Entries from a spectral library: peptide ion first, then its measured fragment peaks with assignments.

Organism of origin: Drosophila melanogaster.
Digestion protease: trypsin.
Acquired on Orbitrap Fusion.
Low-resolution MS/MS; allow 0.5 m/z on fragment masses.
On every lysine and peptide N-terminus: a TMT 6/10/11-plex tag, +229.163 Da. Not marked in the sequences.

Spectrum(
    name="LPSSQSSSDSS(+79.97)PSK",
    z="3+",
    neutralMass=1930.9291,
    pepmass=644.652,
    moz=[280.91, 327.14, 336.19, 353.66, 363.88, 376.10, 376.92, 390.39, 398.96, 440.36, 450.46, 456.41, 463.21, 480.21, 506.37, 543.87, 547.05, 550.10, 558.31, 560.16, 561.30, 573.65, 578.76, 585.38, 603.77, 606.22, 627.19, 628.83, 629.92, 635.80, 671.27, 671.96, 681.40, 686.18, 701.67, 727.36, 730.22, 734.72, 735.48, 739.36, 742.70, 748.55, 786.38, 795.60, 797.58, 805.76, 813.78, 814.79, 829.57, 839.10, 872.04, 884.50, 899.90, 900.65, 916.65, 917.71, 929.30, 944.96, 949.84, 980.19, 998.47, 1118.64, 1119.87, 1373.77],
    i=[0.39, 0.11, 0.27, 0.12, 0.09, 0.20, 0.20, 0.09, 0.10, 0.11, 0.10, 0.11, 0.47, 0.15, 0.10, 0.11, 0.12, 0.11, 0.10, 0.73, 0.35, 0.28, 0.15, 0.13, 0.12, 1.00, 0.19, 0.12, 0.24, 0.27, 0.19, 0.11, 0.13, 0.12, 0.21, 0.29, 0.10, 0.09, 0.12, 0.12, 0.10, 0.18, 0.15, 0.13, 0.10, 0.10, 0.09, 0.11, 0.14, 0.10, 0.15, 0.13, 0.14, 0.09, 0.10, 0.15, 0.09, 0.11, 0.09, 0.15, 0.09, 0.16, 0.11, 0.12],
    label=["y3^2", "", "", "", "", "y1", "", "", "", "b2", "", "", "y2", "", "", "", "", "", "", "y3 or b9^2", "", "", "", "", "", "", "", "", "", "", "", "", "", "", "", "y4", "", "", "b12^2", "", "", "", "", "y13^2", "", "", "", "", "b6", "", "", "", "", "", "", "", "y6", "", "", "", "", "b9", "", ""]
)
Reliability: high

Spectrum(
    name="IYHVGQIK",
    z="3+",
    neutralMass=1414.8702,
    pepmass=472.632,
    moz=[186.18, 230.20, 255.30, 285.19, 300.34, 308.21, 322.28, 323.22, 328.58, 343.36, 357.73, 370.42, 371.73, 372.39, 375.25, 376.50, 378.87, 387.46, 398.38, 400.36, 408.65, 415.54, 426.99, 428.70, 429.70, 447.21, 450.22, 451.26, 454.82, 456.87, 459.38, 461.05, 464.20, 466.74, 467.58, 489.36, 490.65, 498.78, 506.27, 507.03, 507.80, 520.76, 521.62, 541.78, 542.70, 571.90, 572.55, 577.98, 594.11, 600.33, 615.50, 617.32, 630.97, 635.02, 642.32, 643.57, 657.67, 658.63, 673.53, 674.73, 742.39, 743.31, 773.83, 799.51],
    i=[0.04, 0.03, 0.02, 0.06, 0.07, 0.11, 0.34, 0.04, 0.02, 0.03, 0.02, 0.06, 0.16, 0.03, 0.05, 0.72, 0.04, 0.06, 0.02, 0.14, 0.07, 0.03, 0.02, 0.03, 0.03, 0.03, 0.07, 0.03, 0.07, 0.03, 0.02, 0.02, 0.40, 0.11, 0.03, 0.46, 0.03, 0.02, 0.24, 0.06, 0.03, 0.04, 0.05, 0.04, 0.03, 0.02, 0.03, 0.03, 0.03, 0.02, 0.05, 0.12, 0.02, 0.04, 0.05, 0.89, 0.06, 0.02, 0.03, 1.00, 0.06, 0.02, 0.08, 0.04],
    label=["", "", "", "", "", "", "b3^2", "", "", "b1", "", "", "b4^2", "", "", "y1", "", "", "", "b5^2", "", "", "", "", "", "", "", "", "", "", "", "", "b6^2", "p-18^3", "", "y2", "", "", "b2", "", "", "", "", "", "", "", "", "", "", "", "a3", "y3", "", "", "", "b3", "", "", "", "y4", "b4", "b4 isotope", "y5", "b5"]
)
Reliability: very high

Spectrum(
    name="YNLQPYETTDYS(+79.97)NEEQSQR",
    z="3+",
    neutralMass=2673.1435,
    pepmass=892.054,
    moz=[390.15, 473.26, 484.79, 518.37, 521.57, 542.62, 561.64, 562.54, 620.27, 631.78, 647.16, 648.32, 649.25, 705.17, 707.27, 711.40, 719.44, 748.35, 749.27, 750.20, 769.77, 774.53, 779.49, 785.80, 809.74, 853.53, 854.51, 859.17, 859.90, 869.31, 870.23, 880.62, 931.60, 932.67, 946.61, 955.05, 963.97, 965.26, 999.49, 1008.82, 1009.67, 1033.40, 1056.57, 1057.45, 1058.41, 1059.41, 1115.02, 1132.72, 1137.56, 1138.57, 1143.22, 1157.32, 1220.59, 1221.57, 1238.69, 1239.81, 1246.16, 1335.65, 1339.68, 1454.73, 1468.31, 1536.53, 1537.67, 1538.57],
    i=[0.34, 0.11, 0.08, 0.11, 0.08, 0.08, 0.15, 0.08, 0.28, 0.10, 0.25, 0.10, 0.09, 0.08, 0.19, 0.08, 0.08, 1.00, 0.47, 0.30, 0.08, 0.09, 0.11, 0.07, 0.11, 0.15, 0.08, 0.10, 0.54, 0.11, 0.07, 0.14, 0.10, 0.08, 0.10, 0.08, 0.15, 0.07, 0.10, 0.08, 0.09, 0.13, 0.11, 0.11, 0.24, 0.11, 0.12, 0.08, 0.31, 0.33, 0.13, 0.08, 0.14, 0.11, 0.17, 0.10, 0.10, 0.08, 0.08, 0.08, 0.07, 0.12, 0.15, 0.07],
    label=["y3", "", "", "y4", "", "", "y9-98^2", "", "b3", "", "y5", "y5 isotope", "", "", "", "", "", "b4", "b4 isotope", "", "y12^2", "", "", "", "b11^2", "", "", "", "", "", "", "", "", "", "", "y15-18^2", "y15^2", "b14-98^2", "", "", "", "", "", "", "", "", "", "", "b7", "", "b16^2", "", "b8-18 or y9", "", "b8", "b8 isotope", "", "y10", "b9", "b10", "", "", "y12", "y12 isotope"]
)
Reliability: high

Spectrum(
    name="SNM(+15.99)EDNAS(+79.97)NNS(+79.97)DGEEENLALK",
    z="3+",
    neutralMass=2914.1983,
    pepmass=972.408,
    moz=[376.30, 416.23, 489.24, 490.95, 541.53, 542.39, 560.23, 561.01, 673.78, 707.22, 757.33, 781.50, 787.56, 788.36, 822.23, 838.59, 857.54, 873.34, 894.76, 897.80, 907.76, 916.37, 917.12, 934.11, 936.55, 937.50, 940.34, 943.27, 951.90, 954.75, 960.71, 980.81, 1007.52, 1024.38, 1045.86, 1046.76, 1064.69, 1073.18, 1083.90, 1086.36, 1104.81, 1112.65, 1120.97, 1129.74, 1130.56, 1133.18, 1134.61, 1148.10, 1151.11, 1164.46, 1165.25, 1169.99, 1178.70, 1179.53, 1205.24, 1214.13, 1215.26, 1221.80, 1245.73, 1248.60, 1278.10, 1288.77, 1317.14, 1437.10],
    i=[0.84, 0.13, 1.00, 0.19, 0.12, 0.17, 0.73, 0.72, 0.19, 0.17, 0.13, 0.18, 0.45, 0.25, 0.36, 0.14, 0.13, 0.12, 0.17, 0.12, 0.45, 0.15, 0.12, 0.49, 0.35, 0.16, 0.50, 0.24, 0.14, 0.42, 0.16, 0.13, 0.45, 0.20, 0.17, 0.15, 0.20, 0.23, 0.18, 0.17, 0.16, 0.20, 0.25, 0.35, 0.21, 0.13, 0.15, 0.17, 0.14, 0.15, 0.50, 0.15, 0.97, 0.30, 0.15, 0.46, 0.19, 0.27, 0.16, 0.15, 0.13, 0.13, 0.15, 0.14],
    label=["y1", "", "y2", "", "", "y3-18", "y3", "", "y10^2 or y4", "b4", "y11^2", "", "y5", "y5 isotope", "b5 or b13-98^2", "", "", "", "", "", "", "y6", "", "", "", "", "", "", "", "y14^2", "", "", "b7", "", "y7", "", "", "b17-98^2", "", "", "", "", "", "b18-98^2", "", "", "", "", "", "", "b19-98^2", "", "b18^2", "", "", "b19^2", "", "b20-98^2", "", "", "", "", "", ""]
)
Reliability: very high